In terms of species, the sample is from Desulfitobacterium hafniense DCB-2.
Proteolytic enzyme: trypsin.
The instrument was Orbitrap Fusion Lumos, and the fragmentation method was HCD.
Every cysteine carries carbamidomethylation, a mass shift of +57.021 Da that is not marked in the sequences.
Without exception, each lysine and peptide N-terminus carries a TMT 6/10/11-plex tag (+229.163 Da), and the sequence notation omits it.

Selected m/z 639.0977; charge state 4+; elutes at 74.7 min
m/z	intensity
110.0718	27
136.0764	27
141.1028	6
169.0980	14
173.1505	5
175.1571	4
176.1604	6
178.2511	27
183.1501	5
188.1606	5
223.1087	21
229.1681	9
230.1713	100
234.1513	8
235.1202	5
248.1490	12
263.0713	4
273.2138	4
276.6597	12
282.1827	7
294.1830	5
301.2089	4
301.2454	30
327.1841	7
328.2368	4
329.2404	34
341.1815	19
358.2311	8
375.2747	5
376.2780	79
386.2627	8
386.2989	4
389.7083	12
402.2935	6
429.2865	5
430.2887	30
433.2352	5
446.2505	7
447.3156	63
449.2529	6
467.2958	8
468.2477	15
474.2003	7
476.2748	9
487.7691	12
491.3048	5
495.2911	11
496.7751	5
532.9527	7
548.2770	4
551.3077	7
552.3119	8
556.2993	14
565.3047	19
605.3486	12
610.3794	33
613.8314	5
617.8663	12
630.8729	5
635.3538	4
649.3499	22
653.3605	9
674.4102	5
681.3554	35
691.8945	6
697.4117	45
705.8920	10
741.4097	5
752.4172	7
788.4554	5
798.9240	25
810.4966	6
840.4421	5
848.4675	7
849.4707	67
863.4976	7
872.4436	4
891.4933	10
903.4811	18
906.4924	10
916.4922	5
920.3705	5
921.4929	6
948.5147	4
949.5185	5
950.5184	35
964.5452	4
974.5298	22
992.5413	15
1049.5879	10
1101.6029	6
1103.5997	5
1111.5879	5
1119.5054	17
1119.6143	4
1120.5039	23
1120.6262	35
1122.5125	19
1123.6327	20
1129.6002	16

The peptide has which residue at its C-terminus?
Lysine (K)

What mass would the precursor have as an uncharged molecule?
2552.362 Da, found by subtracting 1.00728 from the m/z and multiplying the difference by 4.

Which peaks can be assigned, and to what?
376.2780,y1
447.3156,y2
610.3794,y3
697.4117,y4
810.4966,y5
301.2089,b1
358.2311,b2
495.2911,b3
248.1490,b3^2
552.3119,b4
276.6597,b4^2
681.3554,b5
341.1815,b5^2
389.7083,b6^2
891.4933,b7
446.2505,b7^2
992.5413,b8
496.7751,b8^2
1129.6002,b9
565.3047,b9^2
613.8314,b10^2
649.3499,b11^2
433.2352,b11^3
705.8920,b12^2
741.4097,b13^2
798.9240,b14^2
532.9527,b14^3
872.4436,b15^2
430.2887,y2-NH3
974.5298,b8-H2O
487.7691,b8-H2O^2
1111.5879,b9-H2O
556.2993,b9-H2O^2
273.2138,a1
467.2958,a3
653.3605,a5
863.4976,a7
964.5452,a8
1101.6029,a9
141.1028,internal PA-CO
169.0980,internal PA
235.1202,internal HP
263.0713,internal DM(+15.99)
282.1827,internal PAI
449.2529,internal PLTH
468.2477,internal PAIAD
110.0718,imm H
136.0764,imm Y
230.1713,cleaved tag

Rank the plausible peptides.
AGHGEPLTHPAIADM(+15.99)ISYAK - confident, 99%

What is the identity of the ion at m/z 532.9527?
Peak m/z 532.9527 -> b14^3: the first 14 residues (AGHGEPLTHPAIAD), charge 3+.

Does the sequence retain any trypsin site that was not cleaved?
None.